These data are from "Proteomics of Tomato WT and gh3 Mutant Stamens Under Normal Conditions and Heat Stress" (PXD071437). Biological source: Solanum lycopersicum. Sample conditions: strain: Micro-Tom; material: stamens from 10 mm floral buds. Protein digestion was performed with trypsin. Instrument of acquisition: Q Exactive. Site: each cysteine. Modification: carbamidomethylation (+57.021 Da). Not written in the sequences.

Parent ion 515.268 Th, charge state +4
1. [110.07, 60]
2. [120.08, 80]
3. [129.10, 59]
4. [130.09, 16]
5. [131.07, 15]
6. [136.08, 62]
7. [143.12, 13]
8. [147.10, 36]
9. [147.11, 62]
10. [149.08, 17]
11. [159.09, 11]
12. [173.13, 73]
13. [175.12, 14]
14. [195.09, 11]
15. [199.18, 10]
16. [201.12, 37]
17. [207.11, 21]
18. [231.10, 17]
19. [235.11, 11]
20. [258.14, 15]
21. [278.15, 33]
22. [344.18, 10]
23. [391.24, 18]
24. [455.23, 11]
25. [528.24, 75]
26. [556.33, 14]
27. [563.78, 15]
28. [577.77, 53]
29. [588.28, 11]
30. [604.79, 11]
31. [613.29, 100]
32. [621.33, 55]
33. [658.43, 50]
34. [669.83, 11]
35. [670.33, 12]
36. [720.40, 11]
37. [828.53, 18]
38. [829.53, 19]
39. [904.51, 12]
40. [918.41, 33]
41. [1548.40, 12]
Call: GRGTTDCLGHVALVTELMK - 0.99
Formula: C86H148N26O28S2; Share of listed intensity explained: 64%; Bond coverage: 10 of 18; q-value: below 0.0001; Precursor neutral mass: 2057.043 Da
Interpreted peaks: 110.07 imm(H), 129.10 y1-H2O, 130.09 y1-NH3, 147.11 y1, 173.13 internal-VT-CO, 195.09 internal-GH, 201.12 internal-VT, 231.10 internal-TE, 278.15 y2, 344.18 internal-TEL, 391.24 y3, 455.23 b5-H2O, 528.24 b10++, 577.77 b11++, 588.28 b6, 613.29 b12++, 621.33 y5, 669.83 b13++, 670.33 b13++ isotope, 720.40 y6, 904.51 y8, 918.41 b9